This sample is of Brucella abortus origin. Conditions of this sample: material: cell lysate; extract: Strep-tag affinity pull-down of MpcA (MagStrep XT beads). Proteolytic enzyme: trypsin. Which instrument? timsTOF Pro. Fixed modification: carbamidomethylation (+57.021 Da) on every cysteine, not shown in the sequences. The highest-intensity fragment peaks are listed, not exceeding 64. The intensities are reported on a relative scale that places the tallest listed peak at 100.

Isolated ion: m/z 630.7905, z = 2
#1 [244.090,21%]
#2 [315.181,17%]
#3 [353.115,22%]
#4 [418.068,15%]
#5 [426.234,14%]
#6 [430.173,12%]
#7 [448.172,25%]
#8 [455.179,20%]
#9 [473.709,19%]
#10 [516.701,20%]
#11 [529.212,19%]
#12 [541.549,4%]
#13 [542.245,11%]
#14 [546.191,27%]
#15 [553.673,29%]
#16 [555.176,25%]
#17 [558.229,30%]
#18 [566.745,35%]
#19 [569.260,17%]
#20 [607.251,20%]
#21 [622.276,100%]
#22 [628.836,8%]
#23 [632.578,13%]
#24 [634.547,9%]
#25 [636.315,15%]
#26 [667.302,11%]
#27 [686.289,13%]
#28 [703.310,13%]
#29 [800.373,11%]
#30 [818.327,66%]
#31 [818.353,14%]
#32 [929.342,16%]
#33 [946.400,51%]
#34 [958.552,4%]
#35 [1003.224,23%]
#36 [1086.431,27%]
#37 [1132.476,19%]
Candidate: KWQDQNGNDR (very strong)
Modifications: none
Formula: C51H77N19O19
Monoisotopic mass: 1259.5643 Da
Matched intensity: 47%
Protein match: Single-stranded DNA-binding protein (ssb, P0C118)
Stretches of unproven order: Q5-N6, G7-R10
Fragment assignments: 622.276 precursor-NH3^2+, 818.327 y7, 946.400 y8, 566.745 y9^2+, 558.229 y5-NH3, 473.709 y8^2+, 1132.476 y9, 315.181 b2, 703.310 y6, 686.289 y6-NH3, 430.173 int WQD, 800.373 b6